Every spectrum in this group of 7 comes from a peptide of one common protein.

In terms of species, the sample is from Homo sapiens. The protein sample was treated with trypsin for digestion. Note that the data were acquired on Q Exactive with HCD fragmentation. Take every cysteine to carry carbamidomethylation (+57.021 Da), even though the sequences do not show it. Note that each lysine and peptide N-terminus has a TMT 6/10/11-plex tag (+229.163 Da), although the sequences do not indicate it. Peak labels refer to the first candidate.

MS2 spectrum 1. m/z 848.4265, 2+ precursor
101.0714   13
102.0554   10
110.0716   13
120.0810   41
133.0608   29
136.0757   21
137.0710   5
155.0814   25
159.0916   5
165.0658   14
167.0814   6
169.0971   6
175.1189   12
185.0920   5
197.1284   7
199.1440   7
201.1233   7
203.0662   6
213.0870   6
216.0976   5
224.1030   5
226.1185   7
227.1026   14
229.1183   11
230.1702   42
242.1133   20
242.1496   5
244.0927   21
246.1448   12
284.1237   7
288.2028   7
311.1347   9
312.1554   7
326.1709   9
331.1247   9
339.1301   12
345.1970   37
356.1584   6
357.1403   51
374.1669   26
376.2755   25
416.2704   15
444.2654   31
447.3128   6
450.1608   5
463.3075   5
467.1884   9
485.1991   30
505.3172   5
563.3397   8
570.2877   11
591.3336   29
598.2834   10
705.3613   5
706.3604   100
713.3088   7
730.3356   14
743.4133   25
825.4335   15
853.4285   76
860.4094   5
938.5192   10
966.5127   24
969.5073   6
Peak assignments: y1 +N (133.0608), y2 +L (246.1448), y7 (730.3356), b1 +D (345.1970), b2 +V (444.2654), b3 +F (591.3336), b4 +D (706.3604), b5 +F (853.4285), b6 +I (966.5127), y2-NH3 (229.1183), y7-NH3 (713.3088), a2 (416.2704), a3 (563.3397), a5 (825.4335), a6 (938.5192), int. PG (155.0814), int. SD (203.0662), int. DQ-CO (216.0976), int. PGS-H2O (224.1030), int. PGS (242.1133), int. QL (242.1496), int. DQ (244.0927), int. SDQ (331.1247), int. PGSD (357.1403), int. PGSDQ (485.1991), int. PGSDQL (598.2834), Q immonium (101.0714), F immonium (120.0810), whole tag (230.1702)
Likeliest peptide: DVFDFIPGSDQLN (confident, 99%)

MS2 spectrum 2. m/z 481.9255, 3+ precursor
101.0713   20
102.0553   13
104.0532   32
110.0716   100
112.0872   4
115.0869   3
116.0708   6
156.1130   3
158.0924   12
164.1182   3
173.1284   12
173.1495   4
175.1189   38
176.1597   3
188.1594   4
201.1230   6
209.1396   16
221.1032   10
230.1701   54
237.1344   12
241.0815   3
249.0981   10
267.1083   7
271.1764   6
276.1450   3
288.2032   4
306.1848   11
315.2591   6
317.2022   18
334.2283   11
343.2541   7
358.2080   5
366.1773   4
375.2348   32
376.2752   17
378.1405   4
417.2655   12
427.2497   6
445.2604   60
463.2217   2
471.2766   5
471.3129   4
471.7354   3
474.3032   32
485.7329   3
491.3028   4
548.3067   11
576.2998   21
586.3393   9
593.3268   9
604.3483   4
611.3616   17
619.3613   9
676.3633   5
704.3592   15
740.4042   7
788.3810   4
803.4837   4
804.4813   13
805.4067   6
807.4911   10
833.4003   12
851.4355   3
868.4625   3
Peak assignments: y1 +R (175.1189), y2 +L (288.2032), y3 +S (375.2348), y4 +V (474.3032), y5 +H (611.3616), y5^2 (306.1848), y6 +E (740.4042), y7 +Q (868.4625), b1 +S (317.2022), b2 +Q (445.2604), b3 +M (576.2998), b4 +Q (704.3592), b5 +E (833.4003), b6^2 +H (485.7329), y1-NH3 (158.0924), y2-NH3 (271.1764), y3-NH3 (358.2080), y7-NH3 (851.4355), b2-H2O (427.2497), a2 (417.2655), a3 (548.3067), a4 (676.3633), a5 (805.4067), int. SL-CO (173.1284), int. SL (201.1230), int. HV-CO (209.1396), int. HV (237.1344), int. EH-H2O (249.0981), int. EH (267.1083), int. EHV (366.1773), Q immonium (101.0713), E immonium (102.0553), M immonium (104.0532), H immonium (110.0716), R-NH3 immonium (112.0872), whole tag (230.1701)
Likeliest peptide: SQMQEHVSLR (confident, 99%)

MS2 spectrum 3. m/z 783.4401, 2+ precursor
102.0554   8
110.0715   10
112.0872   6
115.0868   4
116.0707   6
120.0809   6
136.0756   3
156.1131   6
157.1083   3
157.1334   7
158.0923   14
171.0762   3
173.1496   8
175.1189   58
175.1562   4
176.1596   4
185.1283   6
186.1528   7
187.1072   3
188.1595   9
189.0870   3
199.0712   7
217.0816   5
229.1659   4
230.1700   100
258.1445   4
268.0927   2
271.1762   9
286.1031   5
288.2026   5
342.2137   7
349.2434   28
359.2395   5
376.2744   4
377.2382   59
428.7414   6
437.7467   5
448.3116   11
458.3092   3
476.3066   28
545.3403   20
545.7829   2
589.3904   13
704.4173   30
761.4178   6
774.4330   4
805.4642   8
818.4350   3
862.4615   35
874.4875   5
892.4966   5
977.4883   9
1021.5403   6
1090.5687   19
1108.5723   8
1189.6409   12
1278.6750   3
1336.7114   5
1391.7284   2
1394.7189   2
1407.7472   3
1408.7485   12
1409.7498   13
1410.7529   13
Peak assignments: y1 +R (175.1189), y2 +L (288.2026), y3 +A (359.2395), y4 +V (458.3092), y5 +S (545.3403), y7 +SE (761.4178), y8 +T (862.4615), y9 +D (977.4883), y10 +L (1090.5687), y11 +V (1189.6409), b1 +F (377.2382), b2 +V (476.3066), b3 +L (589.3904), b4 +D (704.4173), b5 +T (805.4642), b6 +S (892.4966), b7 +E (1021.5403), b8 +S (1108.5723), b10 +VA (1278.6750), y1-H2O (157.1083), y1-NH3 (158.0923), y2-NH3 (271.1762), y3-NH3 (342.2137), b6-H2O (874.4875), a1 (349.2434), a2 (448.3116), precursor-H2O^2 (774.4330), int. AL-CO (157.1334), int. TS-H2O (171.0762), int. AL (185.1283), int. SV (187.1072), int. TS (189.0870), int. DT-H2O (199.0712), int. DT (217.0816), int. SVA (258.1445), E immonium (102.0554), R-NH3 immonium (112.0872), F immonium (120.0809), whole tag (230.1700)
Likeliest peptide: FVLDTSESVALR (confident, 99%)

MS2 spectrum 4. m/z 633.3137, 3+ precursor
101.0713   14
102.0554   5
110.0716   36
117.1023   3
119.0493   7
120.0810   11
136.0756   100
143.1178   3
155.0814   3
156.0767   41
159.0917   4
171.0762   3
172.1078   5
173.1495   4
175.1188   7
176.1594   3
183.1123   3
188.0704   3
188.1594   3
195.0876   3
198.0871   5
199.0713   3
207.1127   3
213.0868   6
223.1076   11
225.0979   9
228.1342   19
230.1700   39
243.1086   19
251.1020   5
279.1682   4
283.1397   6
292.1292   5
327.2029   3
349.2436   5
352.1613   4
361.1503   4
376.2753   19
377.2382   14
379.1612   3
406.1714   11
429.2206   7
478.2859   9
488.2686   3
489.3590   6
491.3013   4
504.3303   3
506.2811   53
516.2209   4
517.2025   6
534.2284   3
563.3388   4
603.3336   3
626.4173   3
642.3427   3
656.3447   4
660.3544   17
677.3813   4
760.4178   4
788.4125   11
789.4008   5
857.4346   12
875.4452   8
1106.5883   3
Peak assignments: y1 +H (156.0767), y2 +S (243.1086), y3 +Y (406.1714), y4 +Q (534.2284), b1 +F (377.2382), b2 +E (506.2811), b3 +P (603.3336), b4 +G (660.3544), b5 +Q (788.4125), b6 +S (875.4452), y2-H2O (225.0979), y4-H2O (516.2209), y4-NH3 (517.2025), b2-H2O (488.2686), b4-H2O (642.3427), b6-H2O (857.4346), a1 (349.2436), a2 (478.2859), a5 (760.4178), int. PG (155.0814), int. SY-CO (223.1076), int. VQ (228.1342), int. SY (251.1020), int. PGQ (283.1397), int. QY (292.1292), int. VVQ (327.2029), int. QSY-H2O (361.1503), int. QSY (379.1612), Q immonium (101.0713), E immonium (102.0554), H immonium (110.0716), F immonium (120.0810), Y immonium (136.0756), whole tag (230.1700)
Likeliest peptide: FEPGQSYAGVVQYSH (confident, 99%)

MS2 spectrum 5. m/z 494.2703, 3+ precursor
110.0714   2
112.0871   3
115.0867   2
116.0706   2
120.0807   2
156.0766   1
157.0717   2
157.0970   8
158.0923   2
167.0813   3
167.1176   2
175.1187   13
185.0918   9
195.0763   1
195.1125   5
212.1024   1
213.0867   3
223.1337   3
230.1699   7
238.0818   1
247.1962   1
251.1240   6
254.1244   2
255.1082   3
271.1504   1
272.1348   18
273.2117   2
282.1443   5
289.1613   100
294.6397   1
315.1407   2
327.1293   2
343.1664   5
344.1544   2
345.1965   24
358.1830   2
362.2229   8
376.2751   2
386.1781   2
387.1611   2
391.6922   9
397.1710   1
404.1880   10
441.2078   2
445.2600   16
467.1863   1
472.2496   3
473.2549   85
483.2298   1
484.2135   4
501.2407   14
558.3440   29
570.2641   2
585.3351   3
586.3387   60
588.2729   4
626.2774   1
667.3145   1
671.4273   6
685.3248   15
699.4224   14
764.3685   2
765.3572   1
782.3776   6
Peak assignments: y1 +R (175.1187), y2 +N (289.1613), y3 +N[Deamidated] (404.1880), y4 +P (501.2407), y4^2 (251.1240), y5 +S (588.2729), y5^2 (294.6397), y6 +P (685.3248), y6^2 (343.1664), y7 +P (782.3776), y7^2 (391.6922), b1 +D (345.1965), b2 +Q (473.2549), b3 +L (586.3387), b4 +L (699.4224), y1-NH3 (158.0923), y2-H2O (271.1504), y2-NH3 (272.1348), y3-H2O (386.1781), y3-NH3 (387.1611), y4-H2O (483.2298), y4-NH3 (484.2135), y5-H2O (570.2641), y6-H2O (667.3145), y7-H2O (764.3685), y7-NH3 (765.3572), a2 (445.2600), a3 (558.3440), a4 (671.4273), int. PS-CO (157.0970), int. PS-H2O (167.0813), int. PP-CO (167.1176), int. PS (185.0918), int. PP (195.1125), int. PN[Deamidated] (213.0867), int. PPS (282.1443), int. PN[Deamidated]N (327.1293), int. PSPN[Deamidated] (397.1710), R-NH3 immonium (112.0871), whole tag (230.1699)
Likeliest peptide: DQLLPPSPN[Deamidated]NR (confident, 99%)

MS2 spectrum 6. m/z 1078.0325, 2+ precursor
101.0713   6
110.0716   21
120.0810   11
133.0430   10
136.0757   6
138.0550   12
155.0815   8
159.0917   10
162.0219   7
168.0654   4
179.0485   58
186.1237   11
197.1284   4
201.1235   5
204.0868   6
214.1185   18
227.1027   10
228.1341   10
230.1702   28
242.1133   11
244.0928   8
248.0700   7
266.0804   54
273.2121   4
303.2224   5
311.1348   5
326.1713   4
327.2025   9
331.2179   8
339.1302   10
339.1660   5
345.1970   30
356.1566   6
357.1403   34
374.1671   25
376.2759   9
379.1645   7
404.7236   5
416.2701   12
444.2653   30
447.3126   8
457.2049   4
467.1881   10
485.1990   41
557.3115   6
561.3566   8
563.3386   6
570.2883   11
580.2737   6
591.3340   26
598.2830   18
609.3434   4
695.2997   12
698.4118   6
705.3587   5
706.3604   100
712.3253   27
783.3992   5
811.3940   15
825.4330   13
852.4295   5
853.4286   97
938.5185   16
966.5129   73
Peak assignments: y1 +C (179.0485), y2 +S (266.0804), y3 +I (379.1645), y6 +LNV (705.3587), b1 +D (345.1970), b2 +V (444.2653), b3 +F (591.3340), b4 +D (706.3604), b5 +F (853.4286), b6 +I (966.5129), y2-H2O (248.0700), a2 (416.2701), a3 (563.3386), a5 (825.4330), a6 (938.5185), int. PG (155.0815), int. NV-CO (186.1237), int. IS (201.1235), int. NV (214.1185), int. LN (228.1341), int. PGS (242.1133), int. DQ (244.0928), int. LNV (327.2025), int. PGSD (357.1403), int. PGSDQ (485.1990), int. PGSDQL (598.2830), Q immonium (101.0713), F immonium (120.0810), C(cam) immonium (133.0430), whole tag (230.1702)
Likeliest peptide: DVFDFIPGSDQLNVISC (confident, 99%)

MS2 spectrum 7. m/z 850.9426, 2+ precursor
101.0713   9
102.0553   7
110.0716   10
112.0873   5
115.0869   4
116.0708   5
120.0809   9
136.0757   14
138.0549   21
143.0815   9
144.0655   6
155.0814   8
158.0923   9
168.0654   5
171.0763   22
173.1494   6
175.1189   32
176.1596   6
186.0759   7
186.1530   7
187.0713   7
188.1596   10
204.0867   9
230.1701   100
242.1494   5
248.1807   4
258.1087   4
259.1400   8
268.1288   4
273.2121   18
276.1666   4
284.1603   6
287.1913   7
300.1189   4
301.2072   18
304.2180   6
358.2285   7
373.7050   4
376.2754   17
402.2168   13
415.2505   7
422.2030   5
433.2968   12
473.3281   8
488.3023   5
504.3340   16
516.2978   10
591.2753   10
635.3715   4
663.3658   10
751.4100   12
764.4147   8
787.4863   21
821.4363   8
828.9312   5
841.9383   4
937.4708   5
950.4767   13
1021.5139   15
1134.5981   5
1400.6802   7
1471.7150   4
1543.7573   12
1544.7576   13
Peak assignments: y1 +R (175.1189), y2 +T (276.1666), y6 (751.4100), y8 +GE (937.4708), y13 (1400.6802), b1 +A (301.2072), b2 +G (358.2285), b3 +G (415.2505), b4 +T (516.2978), b5 +F (663.3658), b6 +T (764.4147), b7 +G (821.4363), b8 +E (950.4767), b9 +A (1021.5139), b10 +L (1134.5981), y1-NH3 (158.0923), y2-NH3 (259.1400), y3-NH3 (422.2030), a1 (273.2121), a4 (488.3023), a5 (635.3715), precursor-H2O^2 (841.9383), int. GEA (258.1087), Q immonium (101.0713), E immonium (102.0553), R-NH3 immonium (112.0873), F immonium (120.0809), Y immonium (136.0757), whole tag (230.1701)
Likeliest peptide: AGGTFTGEALQYTR (confident, 99%)

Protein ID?
Collagen alpha-1(VI) chain (COL6A1, P12109).

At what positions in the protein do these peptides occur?
FVLDTSESVALR (40-51), FEPGQSYAGVVQYSH (653-667), SQMQEHVSLR (668-677), AGGTFTGEALQYTR (698-711), DQLLPPSPNNR (712-722), DVFDFIPGSDQLN (758-770), DVFDFIPGSDQLNVISC (758-774).

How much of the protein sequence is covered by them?
Coverage 8% (79/1028 residues).